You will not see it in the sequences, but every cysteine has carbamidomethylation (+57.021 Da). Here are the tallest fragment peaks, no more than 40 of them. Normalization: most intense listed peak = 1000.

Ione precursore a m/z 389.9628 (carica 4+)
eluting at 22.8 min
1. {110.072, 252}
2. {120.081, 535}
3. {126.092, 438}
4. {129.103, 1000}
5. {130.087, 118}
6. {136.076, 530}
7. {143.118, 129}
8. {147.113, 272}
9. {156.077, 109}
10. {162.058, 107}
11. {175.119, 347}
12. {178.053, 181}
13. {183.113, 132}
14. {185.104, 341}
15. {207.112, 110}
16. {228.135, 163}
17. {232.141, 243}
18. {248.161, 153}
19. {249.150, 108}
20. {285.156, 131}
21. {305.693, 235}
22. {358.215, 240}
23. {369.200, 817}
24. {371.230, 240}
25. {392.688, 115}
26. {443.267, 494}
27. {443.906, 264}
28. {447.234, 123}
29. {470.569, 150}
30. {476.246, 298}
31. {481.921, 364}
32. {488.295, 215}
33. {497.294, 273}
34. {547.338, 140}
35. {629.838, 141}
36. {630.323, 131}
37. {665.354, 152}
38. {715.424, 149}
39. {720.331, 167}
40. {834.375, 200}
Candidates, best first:
1) LNAYREAELKHGR - 0.99
Monoisotopic mass: 1555.8219 Da; Precursor mass error: +0.1 ppm; Matched intensity: 43%; Backbone bonds with an ion: 8 of 12; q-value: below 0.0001
Identified fragments:
- 110.072: Imm-H
- 136.076: Imm-Y
- 175.119: y(1)
- 185.104: y(3)++
- 228.135: b(2)
- 232.141: y(2)
- 249.150: y(4)++
- 305.693: y(5)++
- 369.200: y(3)
- 371.230: int. ELK
- 443.906: y(11)+++
- 481.921: y(12)+++
- 497.294: y(4)
- 629.838: y(10)++
- 665.354: y(11)++

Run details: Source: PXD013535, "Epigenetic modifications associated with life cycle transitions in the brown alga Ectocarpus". The sample comes from Ectocarpus siliculosus. Recorded for this sample: strain: Ec32; material: histones from isolated nuclei; extract: acid-extracted histones, SDS-PAGE gel band, protease digest. The protein sample was treated with trypsin for digestion. For these measurements the instrument was Q Exactive HF-X and fragmentation was done by HCD.